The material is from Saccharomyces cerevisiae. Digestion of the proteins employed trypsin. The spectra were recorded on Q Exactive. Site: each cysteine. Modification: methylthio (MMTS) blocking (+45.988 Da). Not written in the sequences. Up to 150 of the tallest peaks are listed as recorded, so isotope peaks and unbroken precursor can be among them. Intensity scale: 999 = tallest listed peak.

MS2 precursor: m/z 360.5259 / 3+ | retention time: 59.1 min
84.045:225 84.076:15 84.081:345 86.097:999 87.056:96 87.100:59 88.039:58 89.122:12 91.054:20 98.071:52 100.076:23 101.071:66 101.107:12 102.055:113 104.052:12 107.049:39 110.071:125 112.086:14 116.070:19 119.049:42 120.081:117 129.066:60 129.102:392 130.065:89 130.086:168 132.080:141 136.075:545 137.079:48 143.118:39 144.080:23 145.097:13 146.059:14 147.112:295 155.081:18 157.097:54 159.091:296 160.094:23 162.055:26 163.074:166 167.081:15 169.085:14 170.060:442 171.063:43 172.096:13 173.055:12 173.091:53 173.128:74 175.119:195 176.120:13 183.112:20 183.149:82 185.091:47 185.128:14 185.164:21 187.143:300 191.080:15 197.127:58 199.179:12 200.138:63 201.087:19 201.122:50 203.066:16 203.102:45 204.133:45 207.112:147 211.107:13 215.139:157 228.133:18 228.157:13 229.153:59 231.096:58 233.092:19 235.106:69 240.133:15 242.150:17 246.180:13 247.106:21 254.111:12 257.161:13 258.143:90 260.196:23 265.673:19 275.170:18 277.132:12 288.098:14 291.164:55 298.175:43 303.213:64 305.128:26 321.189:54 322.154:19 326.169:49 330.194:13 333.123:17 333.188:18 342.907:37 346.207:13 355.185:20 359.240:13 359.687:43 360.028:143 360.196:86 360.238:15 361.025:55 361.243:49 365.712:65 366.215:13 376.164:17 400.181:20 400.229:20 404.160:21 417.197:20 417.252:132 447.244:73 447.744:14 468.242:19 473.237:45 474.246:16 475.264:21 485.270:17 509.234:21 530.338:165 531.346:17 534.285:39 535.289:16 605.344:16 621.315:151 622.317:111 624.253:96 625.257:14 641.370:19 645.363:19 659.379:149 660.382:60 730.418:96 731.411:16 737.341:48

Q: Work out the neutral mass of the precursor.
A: 1078.556 Da, the result of (m/z minus 1.00728) times 3.

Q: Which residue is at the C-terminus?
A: It is arginine (R).

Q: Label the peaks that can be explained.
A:
84.045,imm. E-H2O
84.081,imm. K-NH3
86.097,imm. L/I
87.056,imm. N
87.100,imm. L/I M+1
101.107,imm. K
102.055,imm. E
112.086,imm. R-NH3
136.075,imm. Y
137.079,imm. Y M+1
159.091,imm. W
160.094,imm. W M+1
175.119,y1+
176.120,y1+ M+1
257.161,y4-NH3++
265.673,y4++
303.213,y2+
321.189,y5-H2O++
322.154,a2+
330.194,y5++
365.712,y6++
366.215,y6++ M+1
400.229,y3-NH3+
417.252,y3+
447.244,y7++
447.744,y7++ M+1
485.270,int ELNK
530.338,y4+
531.346,y4+ M+1
641.370,y5-H2O+
659.379,y5+
660.382,y5+ M+1
730.418,y6+

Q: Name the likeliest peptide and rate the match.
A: WYAELNKR
Confidence: 99%
Runners-up: nothing close

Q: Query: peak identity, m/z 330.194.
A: The peak at m/z 330.194 belongs to y5++, i.e. the last 5 residues (ELNKR), charge 2+.

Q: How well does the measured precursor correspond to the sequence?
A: Taking 360.5259 as the calculated m/z, the error equals -0.1 ppm.